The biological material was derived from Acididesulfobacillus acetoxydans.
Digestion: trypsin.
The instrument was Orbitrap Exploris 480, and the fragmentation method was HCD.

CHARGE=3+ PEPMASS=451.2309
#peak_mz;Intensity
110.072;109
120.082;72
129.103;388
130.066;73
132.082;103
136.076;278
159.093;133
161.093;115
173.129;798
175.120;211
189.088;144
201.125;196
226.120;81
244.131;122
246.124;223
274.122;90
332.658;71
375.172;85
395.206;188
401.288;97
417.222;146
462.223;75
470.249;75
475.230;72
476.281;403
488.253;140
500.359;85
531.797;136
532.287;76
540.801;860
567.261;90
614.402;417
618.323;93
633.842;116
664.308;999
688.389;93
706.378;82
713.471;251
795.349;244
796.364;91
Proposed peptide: SLIDKMPGDYGR
Match probability: 99%
Also possible: none found
PTMs: none
Intensity explained: 42%
Cleavages seen: 7 of 11
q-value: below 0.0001
Taxon: Acididesulfobacillus acetoxydans
Observed mass: 1350.671 Da
Order not shown by the fragments: S1-L2, I3-D4, G8-D9, Y10-G11
Interpreted peaks:
136.076	immonium Y
173.129	a2
175.120	y1
201.125	b2
332.658	y6²⁺
375.172	DKM internal
395.206	y3
462.223	y8²⁺
488.253	IDKM internal
567.261	y5
664.308	y6
795.349	y7